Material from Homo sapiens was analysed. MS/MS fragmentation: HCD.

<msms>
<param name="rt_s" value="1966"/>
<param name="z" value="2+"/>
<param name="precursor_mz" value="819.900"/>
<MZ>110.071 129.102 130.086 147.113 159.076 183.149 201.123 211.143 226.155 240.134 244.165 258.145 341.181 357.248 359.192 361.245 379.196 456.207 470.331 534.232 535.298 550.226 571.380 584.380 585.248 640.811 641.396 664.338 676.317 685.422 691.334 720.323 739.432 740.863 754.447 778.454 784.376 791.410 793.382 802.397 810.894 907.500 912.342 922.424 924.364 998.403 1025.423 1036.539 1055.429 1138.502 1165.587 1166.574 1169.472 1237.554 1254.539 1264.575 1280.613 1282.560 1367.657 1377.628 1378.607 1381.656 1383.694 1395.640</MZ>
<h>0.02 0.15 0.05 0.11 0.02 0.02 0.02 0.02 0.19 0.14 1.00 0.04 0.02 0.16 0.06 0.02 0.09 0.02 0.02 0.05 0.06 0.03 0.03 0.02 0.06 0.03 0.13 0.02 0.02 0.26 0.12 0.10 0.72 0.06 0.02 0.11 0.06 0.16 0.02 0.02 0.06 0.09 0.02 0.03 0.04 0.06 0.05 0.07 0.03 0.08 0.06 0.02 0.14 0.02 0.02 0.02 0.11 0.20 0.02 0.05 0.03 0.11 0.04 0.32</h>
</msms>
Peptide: ASVTDEEEHGNILPK, 99%
Formula: C69H111N19O27
Share of listed intensity explained: 67%
Bonds covered: 14 of 14
Protein: WD repeat-containing protein 53 (WDR53, Q7Z5U6)
Residues: 304-318
Protein's organism: Homo sapiens
Measured neutral mass: 1637.785 Da
Fragment assignments: H immonium at 110.07 | y1-H2O at 129.10 | y1-NH3 at 130.09 | y1 at 147.11 | b2 at 159.08 | int LP-CO at 183.15 | int VT at 201.12 | int LP at 211.14 | y2-H2O at 226.16 | b3-H2O at 240.13 | y2 at 244.17 | b3 at 258.15 | b4-H2O at 341.18 | y3 at 357.25 | b4 at 359.19 | b5-H2O at 456.21 | y4 at 470.33 | y5 at 584.38 | b11^2 at 585.25 | y11^2 at 640.81 | y6 at 641.40 | y12^2 at 691.33 | y13^2 at 740.86 | y7 at 778.45 | y14^2 at 784.38 | precursor-H2O^2 at 810.89 | y8 at 907.50 | b9 at 998.40 | y9 at 1036.54 | b10 at 1055.43 | y10 at 1165.59 | b11 at 1169.47 | y11 at 1280.61 | b12 at 1282.56 | b13-H2O at 1377.63 | b13-NH3 at 1378.61 | y12 at 1381.66 | b13 at 1395.64